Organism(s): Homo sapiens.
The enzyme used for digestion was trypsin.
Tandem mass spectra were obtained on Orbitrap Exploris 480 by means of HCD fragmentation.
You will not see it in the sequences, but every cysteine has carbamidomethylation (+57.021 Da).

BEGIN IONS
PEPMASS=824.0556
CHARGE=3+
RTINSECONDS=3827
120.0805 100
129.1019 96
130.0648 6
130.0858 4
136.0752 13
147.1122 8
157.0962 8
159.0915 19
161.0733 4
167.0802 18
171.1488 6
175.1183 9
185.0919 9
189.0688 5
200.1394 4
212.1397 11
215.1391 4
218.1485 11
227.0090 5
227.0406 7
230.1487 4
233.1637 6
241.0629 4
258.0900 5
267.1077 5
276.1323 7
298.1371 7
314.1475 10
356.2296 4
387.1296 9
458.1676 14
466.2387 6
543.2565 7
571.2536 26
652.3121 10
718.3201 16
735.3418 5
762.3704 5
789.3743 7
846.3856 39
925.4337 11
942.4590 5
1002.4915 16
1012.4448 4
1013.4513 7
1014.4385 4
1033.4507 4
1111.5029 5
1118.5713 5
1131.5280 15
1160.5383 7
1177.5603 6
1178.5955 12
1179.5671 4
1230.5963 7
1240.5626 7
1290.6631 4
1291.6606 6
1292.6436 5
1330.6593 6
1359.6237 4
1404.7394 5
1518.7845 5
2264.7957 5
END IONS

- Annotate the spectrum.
  136.08: immonium Y, 159.09: immonium W, 175.12: y1, 466.24: y3, 652.31: y4, 789.37: y5, 846.39: y6, 925.43: b8, 942.46: y15-NH3²⁺, 1002.49: y8, 1111.50: b9, 1131.53: y9, 1230.60: y10, 1240.56: b10, 1359.62: y11

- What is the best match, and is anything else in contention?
  YPGDHELLWEVEGVGHWYQR, firm, 99%

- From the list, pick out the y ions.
  y1, y3, y4, y5, y6, y8, y9, y10 and y11.